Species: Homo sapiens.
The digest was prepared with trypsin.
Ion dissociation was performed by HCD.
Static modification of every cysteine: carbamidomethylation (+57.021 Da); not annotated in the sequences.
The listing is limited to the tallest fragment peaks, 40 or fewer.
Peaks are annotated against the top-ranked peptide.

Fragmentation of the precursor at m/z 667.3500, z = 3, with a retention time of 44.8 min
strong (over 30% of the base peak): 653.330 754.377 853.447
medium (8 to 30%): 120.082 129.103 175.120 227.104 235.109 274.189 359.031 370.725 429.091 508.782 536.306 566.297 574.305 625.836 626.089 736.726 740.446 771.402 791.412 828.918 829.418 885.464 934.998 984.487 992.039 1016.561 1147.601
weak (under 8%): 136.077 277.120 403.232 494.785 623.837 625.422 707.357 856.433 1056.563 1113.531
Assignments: 120.082 F immonium | 136.077 Y immonium | 175.120 y1 | 274.189 y2 | 277.120 int. FE | 370.725 b6++ | 403.232 y3 | 508.782 b8++ | 566.297 y4 | 574.305 b9++ | 623.837 b10++ | 625.422 b5 | 653.330 y5 | 740.446 b6 | 754.377 y6 | 853.447 y7 | 984.487 y8 | 1016.561 b8 | 1113.531 y9 | 1147.601 b9
Match: LRKQVDFEMVTSYEVR
P(correct): 0.99
Modifications: none
Elemental formula: C88H142N24O27S
Calculated mass: 1999.0197 Da
Error: +4.2 ppm
Intensity explained: 63%
Bond coverage: 11 of 15
Protein: Protocadherin beta-16 (PCDHB16, Q9NRJ7)
Protein positions: 303-318
Residues the ladder does not order: L1-V5